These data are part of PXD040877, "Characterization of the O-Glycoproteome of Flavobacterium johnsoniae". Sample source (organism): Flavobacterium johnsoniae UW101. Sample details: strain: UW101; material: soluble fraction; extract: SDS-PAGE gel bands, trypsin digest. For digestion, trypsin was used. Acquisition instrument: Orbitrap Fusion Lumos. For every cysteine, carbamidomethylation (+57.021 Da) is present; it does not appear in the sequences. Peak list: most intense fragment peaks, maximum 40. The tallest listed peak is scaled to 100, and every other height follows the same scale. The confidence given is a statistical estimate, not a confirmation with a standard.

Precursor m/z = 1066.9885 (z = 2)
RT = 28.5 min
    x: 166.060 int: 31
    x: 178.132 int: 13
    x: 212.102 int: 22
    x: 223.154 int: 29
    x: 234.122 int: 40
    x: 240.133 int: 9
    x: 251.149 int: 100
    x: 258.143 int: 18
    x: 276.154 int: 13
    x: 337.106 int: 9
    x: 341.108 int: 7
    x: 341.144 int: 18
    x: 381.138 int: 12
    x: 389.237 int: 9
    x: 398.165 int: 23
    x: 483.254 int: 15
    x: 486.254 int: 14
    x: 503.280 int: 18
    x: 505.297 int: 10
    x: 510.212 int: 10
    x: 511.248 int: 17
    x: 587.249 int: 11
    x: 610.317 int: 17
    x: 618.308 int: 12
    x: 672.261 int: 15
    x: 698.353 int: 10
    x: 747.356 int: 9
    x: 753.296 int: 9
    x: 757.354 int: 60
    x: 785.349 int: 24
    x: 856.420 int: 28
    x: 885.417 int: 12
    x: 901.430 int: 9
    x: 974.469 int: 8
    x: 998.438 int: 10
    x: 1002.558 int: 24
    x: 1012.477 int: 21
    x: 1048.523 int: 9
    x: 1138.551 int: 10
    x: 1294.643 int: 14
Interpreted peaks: 251.149 [b2] | 757.354 [a7] | 223.154 [a2] | 785.349 [b7] | 212.102 [internal PN] | 1012.477 [b9] | 258.143 [y2-H2O] | 503.280 [y4] | 672.261 [b6] | 486.254 [y4-NH3] | 276.154 [y2] | 618.308 [y5] | 747.356 [y6] | 389.237 [y3] | 974.469 [y9]
Possible identities:
  LHPNEGIVQM[Oxidation]AGVEDNLEK with an aluminium ion in place of three protons (+23.958 Da); the site is not settled: 90%
From protein: Glutamine--fructose-6-phosphate aminotransferase [isomerizing] (glmS, A5FLQ7) | Position in protein: 278-296 | Protein's organism: Flavobacterium johnsoniae | Observed mass: 2131.962 Da